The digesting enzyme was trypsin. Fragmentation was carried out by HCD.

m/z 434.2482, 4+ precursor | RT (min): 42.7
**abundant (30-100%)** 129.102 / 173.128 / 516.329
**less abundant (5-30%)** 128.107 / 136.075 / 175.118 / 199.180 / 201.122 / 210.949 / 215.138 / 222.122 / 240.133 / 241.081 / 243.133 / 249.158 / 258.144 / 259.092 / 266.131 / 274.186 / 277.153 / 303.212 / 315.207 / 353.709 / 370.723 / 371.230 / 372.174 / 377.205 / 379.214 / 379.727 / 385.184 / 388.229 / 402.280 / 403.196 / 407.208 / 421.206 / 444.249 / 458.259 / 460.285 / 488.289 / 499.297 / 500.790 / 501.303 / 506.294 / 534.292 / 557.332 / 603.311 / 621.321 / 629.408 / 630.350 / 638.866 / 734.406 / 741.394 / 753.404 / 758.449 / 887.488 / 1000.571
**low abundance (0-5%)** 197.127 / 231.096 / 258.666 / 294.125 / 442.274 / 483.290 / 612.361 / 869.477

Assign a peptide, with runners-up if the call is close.
SLEKYIIEELNVRK
Estimated confidence: very strong, 99%

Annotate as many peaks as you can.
{"y1-H2O": 129.102, "Imm-Y": 136.075, "a2": 173.128, "b2": 201.122, "internal-LE-CO": 215.138, "internal-EE-CO": 231.096, "internal-EK-H2O": 240.133, "internal-EE-H2O": 241.081, "internal-LE": 243.133, "internal-YI-CO": 249.158, "internal-EK": 258.144, "y4 2+": 258.666, "internal-EE": 259.092, "internal-YI": 277.153, "y2": 303.212, "y5 2+": 315.207, "y6-H2O 2+": 370.723, "internal-LEK": 371.230, "internal-IEE": 372.174, "y6 2+": 379.727, "y3": 402.280, "internal-EKY-H2O": 403.196, "internal-EKY": 421.206, "y7 2+": 444.249, "b4": 458.259, "y4-NH3": 499.297, "y8 2+": 500.790, "internal-LEKY": 534.292, "y9 2+": 557.332, "b5-H2O": 603.311, "b5": 621.321, "y5": 629.408, "y10-NH3 2+": 630.350, "y10 2+": 638.866, "b6": 734.406, "y6": 758.449, "y7-H2O": 869.477, "y7": 887.488, "y8": 1000.571}